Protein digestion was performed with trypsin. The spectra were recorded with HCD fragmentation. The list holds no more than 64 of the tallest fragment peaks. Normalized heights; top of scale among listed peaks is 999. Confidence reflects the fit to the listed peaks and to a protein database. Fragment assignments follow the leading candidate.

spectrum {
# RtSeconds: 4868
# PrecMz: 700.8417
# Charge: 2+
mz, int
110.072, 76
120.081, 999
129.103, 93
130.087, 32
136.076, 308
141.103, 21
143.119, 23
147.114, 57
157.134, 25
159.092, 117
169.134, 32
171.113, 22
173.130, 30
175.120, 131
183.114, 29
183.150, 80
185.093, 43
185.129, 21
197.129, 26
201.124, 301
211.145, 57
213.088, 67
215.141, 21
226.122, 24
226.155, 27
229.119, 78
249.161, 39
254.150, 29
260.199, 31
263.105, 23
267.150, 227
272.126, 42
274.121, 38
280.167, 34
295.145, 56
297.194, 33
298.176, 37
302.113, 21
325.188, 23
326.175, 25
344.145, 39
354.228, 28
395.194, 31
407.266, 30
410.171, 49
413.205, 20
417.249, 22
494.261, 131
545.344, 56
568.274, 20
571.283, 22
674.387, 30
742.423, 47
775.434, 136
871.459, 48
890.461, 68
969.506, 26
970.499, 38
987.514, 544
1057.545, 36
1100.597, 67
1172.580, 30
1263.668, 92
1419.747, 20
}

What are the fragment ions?
147.114 y1 +K, 260.199 y2 +L, 407.266 y3 +F, 742.423 y6 +STF, 871.459 y7 +E, 1057.545 y8 +W, 1172.580 y9 +D, 229.119 b2 +DL, 344.145 b3 +D, 129.103 y1-H2O, 130.087 y1-NH3, 201.124 a2, 120.081 immonium F, 159.092 immonium W

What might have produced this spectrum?
DLDWESTFFLK
ID confidence: 0.99

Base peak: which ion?
The peak at m/z 120.081 is assigned to immonium F, which represents the immonium ion of phenylalanine.

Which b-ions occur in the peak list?
b2 and b3.

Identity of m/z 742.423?
mz=742.423; ion=y6; description=the last 6 residues (STFFLK), charge 1+